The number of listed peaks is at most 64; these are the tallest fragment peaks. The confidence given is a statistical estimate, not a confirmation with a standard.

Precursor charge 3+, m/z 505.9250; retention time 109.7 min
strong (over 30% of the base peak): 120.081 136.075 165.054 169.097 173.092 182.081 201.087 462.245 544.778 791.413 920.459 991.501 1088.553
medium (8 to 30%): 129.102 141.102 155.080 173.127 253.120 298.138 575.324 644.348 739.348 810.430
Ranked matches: {"AEAGVPAEFS[Dehydrated]IWTR": "fairly high, 90%"}
PTMs: dehydration on S10
Elemental formula: C70H102N18O20
Precursor error: +0.9 ppm
Explained intensity: 68%
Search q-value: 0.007
Observed mass: 1514.753 Da
Residues the ladder does not order: A1-E2, A3-V5, W12-R14
Annotation: 120.08 [Imm-F] | 173.09 [a2] | 991.50 [y8] | 201.09 [b2] | 920.46 [y7] | 169.10 [internal PA] | 544.78 [y9²⁺] | 462.25 [y3] | 1088.55 [y9] | 791.41 [y6] | 644.35 [y5] | 141.10 [internal PA-CO] | 575.32 [y4] | 298.14 [internal PAE]

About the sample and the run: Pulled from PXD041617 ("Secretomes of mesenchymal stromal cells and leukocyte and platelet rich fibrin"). The sample derives from Homo sapiens. The sample: material: L-PRF conditioned medium; extract: conditioned medium, 3 kDa ultrafiltration. Proteolytic enzyme: trypsin. The spectra come from LTQ Orbitrap Elite, and fragmentation was by HCD.